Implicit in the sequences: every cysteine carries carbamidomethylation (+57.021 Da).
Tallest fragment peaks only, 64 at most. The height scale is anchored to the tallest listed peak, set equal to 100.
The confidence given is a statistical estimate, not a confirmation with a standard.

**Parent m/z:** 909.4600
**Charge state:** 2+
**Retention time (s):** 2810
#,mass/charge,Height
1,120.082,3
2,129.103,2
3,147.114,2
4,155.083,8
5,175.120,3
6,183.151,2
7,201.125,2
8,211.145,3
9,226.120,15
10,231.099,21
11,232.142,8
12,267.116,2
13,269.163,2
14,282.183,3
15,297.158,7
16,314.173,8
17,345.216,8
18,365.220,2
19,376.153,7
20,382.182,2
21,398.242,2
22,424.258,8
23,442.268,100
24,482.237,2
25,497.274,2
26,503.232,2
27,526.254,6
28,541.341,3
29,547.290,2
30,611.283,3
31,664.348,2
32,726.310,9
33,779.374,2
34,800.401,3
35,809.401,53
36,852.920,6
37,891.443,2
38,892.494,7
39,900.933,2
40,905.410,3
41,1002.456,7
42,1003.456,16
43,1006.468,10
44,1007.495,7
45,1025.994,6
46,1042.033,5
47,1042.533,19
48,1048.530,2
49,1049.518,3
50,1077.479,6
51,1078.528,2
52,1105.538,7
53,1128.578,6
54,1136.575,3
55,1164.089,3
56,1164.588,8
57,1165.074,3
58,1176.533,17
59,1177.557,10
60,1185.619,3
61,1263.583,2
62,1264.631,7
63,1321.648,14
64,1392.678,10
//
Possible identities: {"ISPGAAGGAEDGFFVPPTK": "99%"}
PTMs: none
Molecular formula: C83H124N20O26
Intensity explained: 53%
Protein match: Coatomer subunit alpha (COPA, P53621)
Protein's organism: Homo sapiens
Residues whose order the peaks leave open: P3-A5, G8-A9, E10-D11, G12-F14, P17-T18
Fragment ions: 442.268 -> y4+, 809.401 -> y17++, 226.120 -> internal-PGA, 1321.648 -> y13+, 1392.678 -> y14+, 155.083 -> internal-PG, 345.216 -> y3+, 424.258 -> y4-H2O+, 297.158 -> internal-PGAA, 1264.631 -> y12+, 892.494 -> y8+, 852.920 -> y18++, 800.401 -> y17-H2O++, 541.341 -> y5+, 1136.575 -> y10+, 120.082 -> immonium F, 497.274 -> b6+, 201.125 -> b2+, 147.114 -> y1+, 129.103 -> y1-H2O+, 900.933 -> precursor-NH3++, 664.348 -> b9-H2O+

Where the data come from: Organism of origin: Homo sapiens. Frag. method: HCD.